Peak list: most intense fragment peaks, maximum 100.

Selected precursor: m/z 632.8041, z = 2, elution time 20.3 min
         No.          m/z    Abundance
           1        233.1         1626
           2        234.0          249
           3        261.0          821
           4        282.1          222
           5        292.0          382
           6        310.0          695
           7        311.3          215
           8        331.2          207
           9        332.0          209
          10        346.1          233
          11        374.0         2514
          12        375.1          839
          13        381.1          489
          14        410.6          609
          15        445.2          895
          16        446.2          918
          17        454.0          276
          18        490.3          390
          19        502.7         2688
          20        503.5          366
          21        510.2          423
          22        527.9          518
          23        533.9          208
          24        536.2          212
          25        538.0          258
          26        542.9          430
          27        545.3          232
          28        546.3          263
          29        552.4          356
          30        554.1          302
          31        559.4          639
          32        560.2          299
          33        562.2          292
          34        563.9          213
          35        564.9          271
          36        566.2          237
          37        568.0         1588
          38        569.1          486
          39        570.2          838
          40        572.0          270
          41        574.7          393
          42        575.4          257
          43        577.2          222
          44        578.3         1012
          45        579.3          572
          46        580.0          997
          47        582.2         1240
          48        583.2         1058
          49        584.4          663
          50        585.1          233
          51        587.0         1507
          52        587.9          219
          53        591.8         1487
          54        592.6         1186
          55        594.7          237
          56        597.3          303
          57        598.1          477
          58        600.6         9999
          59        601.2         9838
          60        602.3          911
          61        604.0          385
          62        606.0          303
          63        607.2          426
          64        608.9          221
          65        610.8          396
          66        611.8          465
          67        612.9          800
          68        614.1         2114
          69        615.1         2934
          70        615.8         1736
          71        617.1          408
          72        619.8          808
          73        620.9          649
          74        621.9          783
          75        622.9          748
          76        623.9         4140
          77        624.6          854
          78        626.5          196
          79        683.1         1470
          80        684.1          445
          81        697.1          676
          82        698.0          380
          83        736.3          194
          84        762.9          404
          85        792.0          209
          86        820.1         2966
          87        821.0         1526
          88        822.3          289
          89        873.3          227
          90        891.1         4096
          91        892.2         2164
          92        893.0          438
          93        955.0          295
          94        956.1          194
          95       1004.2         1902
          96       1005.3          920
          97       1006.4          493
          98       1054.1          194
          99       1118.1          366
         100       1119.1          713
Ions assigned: 310.0 [y2], 454.0 [y4], 568.0 [y5], 683.1 [y6], 820.1 [y7], 891.1 [y8], 446.2 [y8++], 1004.2 [y9], 502.7 [y9++], 261.0 [b2], 374.0 [b3], 445.2 [b4], 582.2 [b5], 697.1 [b6], 233.1 [a2], 346.1 [a3], 623.9 [prec-H2O++], 375.1 [b3 13C], 569.1 [y5 13C], 684.1 [y6 13C], 698.0 [b6 13C], 821.0 [y7 13C], 892.2 [y8 13C], 1005.3 [y9 13C]
Call: M[Oxidation]IIAHDNSGYK, probability 99%
Calculated mass: 1263.5918 Da
Precursor mass error: +1.5 ppm
Intensity explained: 37%

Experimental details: The sample was digested using trypsin. The spectra were recorded with CID fragmentation. Fragment tolerance: 0.5 m/z.